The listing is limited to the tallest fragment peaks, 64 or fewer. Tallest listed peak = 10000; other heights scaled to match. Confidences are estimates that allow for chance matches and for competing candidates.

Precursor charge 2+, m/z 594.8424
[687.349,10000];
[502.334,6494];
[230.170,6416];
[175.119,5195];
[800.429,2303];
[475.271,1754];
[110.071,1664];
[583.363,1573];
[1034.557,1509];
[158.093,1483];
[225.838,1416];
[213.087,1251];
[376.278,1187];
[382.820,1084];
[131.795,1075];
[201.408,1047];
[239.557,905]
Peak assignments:
| m/z | ion |
|---|---|
| 175.119 | y1 +R |
| 502.334 | y4 +ILT |
| 475.271 | b3 +(tmt)-SGT |
| 687.349 | b5 +PD |
| 800.429 | b6 +I |
| 158.093 | y1-NH3 |
| 213.087 | int. PD |
| 230.170 | cleaved tag |
Interpretation: (tmt)-SGTPDILTR (prob. 99%)
Modified residues: a TMT 6/10/11-plex tag on the N-terminus; Molecular formula: C48[13C]4H90N13[15N]O17; Theoretical neutral mass: 1187.6713 Da; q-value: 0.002; Organism: Homo sapiens; Observed mass: 1187.670 Da; Residues the ladder does not order: S1-T3, P4-D5, L7-T8

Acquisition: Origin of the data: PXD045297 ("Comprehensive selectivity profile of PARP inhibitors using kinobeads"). Organism of origin: Homo sapiens. Conditions of this sample: material: lysate mix of HEK293, K-562, HepG2 cells and placenta; method: kinobeads pull-down, TMT labelled. The proteins had been digested by trypsin.